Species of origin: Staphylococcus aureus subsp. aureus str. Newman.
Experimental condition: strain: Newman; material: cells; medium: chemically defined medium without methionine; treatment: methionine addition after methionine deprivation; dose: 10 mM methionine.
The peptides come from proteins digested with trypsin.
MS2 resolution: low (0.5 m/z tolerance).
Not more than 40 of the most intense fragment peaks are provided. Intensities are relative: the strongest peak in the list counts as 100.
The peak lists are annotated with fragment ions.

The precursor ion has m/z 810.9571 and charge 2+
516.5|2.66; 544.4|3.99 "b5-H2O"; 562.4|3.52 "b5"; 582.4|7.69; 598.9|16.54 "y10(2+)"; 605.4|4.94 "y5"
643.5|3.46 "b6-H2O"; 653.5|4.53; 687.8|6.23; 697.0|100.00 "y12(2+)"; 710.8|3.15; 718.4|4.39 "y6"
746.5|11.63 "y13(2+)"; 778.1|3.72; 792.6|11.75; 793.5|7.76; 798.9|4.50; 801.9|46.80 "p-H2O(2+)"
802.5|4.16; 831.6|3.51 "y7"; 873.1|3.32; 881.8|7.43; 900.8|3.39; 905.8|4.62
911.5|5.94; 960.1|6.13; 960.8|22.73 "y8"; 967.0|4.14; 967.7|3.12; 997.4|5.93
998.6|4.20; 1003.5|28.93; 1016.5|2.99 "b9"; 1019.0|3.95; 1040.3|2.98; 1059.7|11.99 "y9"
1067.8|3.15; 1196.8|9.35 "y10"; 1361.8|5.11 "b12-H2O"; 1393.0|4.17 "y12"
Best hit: EVPVHVELISYISK(+8) (99%)
Modifications: a heavy SILAC label on K14; Chemical formula: C69[13C]6H121N15[15N]2O22; Calculated monoisotopic mass: 1619.9014 Da; Mass error: -1.1 ppm; Backbone bonds with an ion: 8 of 13; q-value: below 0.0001; From protein: Uncharacterized protein (NWMN_0647, A0A0H3K6N5); Residues whose order the peaks leave open: P3-V4, S10-K14